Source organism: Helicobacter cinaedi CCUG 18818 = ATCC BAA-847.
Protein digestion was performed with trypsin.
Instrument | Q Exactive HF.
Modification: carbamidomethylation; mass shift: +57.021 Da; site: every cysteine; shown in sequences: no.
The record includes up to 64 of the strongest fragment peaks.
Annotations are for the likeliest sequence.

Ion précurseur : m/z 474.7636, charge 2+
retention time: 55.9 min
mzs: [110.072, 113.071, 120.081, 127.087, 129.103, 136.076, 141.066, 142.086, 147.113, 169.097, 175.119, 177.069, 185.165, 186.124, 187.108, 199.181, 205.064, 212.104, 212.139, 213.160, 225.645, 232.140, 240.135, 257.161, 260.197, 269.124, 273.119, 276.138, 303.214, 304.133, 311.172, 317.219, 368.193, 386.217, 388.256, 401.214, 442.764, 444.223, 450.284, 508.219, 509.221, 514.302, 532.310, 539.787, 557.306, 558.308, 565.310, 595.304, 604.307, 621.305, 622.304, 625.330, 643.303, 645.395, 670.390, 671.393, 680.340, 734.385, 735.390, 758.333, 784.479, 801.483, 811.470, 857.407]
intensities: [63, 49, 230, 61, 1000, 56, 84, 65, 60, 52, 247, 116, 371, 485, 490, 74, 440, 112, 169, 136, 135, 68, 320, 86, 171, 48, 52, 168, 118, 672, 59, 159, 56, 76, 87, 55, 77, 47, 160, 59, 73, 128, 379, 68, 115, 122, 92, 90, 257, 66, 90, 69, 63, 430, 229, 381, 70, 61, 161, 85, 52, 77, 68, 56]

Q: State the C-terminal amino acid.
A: Leucine or isoleucine (L/I)

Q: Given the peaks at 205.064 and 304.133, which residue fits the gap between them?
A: They sit 99.069 apart, and that matches valine (V) (residue mass 99.068).

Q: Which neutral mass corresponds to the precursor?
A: 947.513 Da; that is (m/z − 1.00728) times 2.

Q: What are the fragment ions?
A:
mz,ion
260.197,y(2)
317.219,y(3)
388.256,y(4)
532.310,y(6)
645.395,y(7)
801.483,y(9)
205.064,b(2)
304.133,b(3)
514.302,y(6)-H2O
141.066,b(2)-CH4SO
240.135,b(3)-CH4SO
625.330,b(8)-CH4SO
177.069,a(2)
276.138,a(3)
442.764,p-CH4SO++
257.161,internal-AGK
273.119,internal-GSAG

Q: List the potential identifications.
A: M(ox)GVLGSAGKI
How sure: 0.99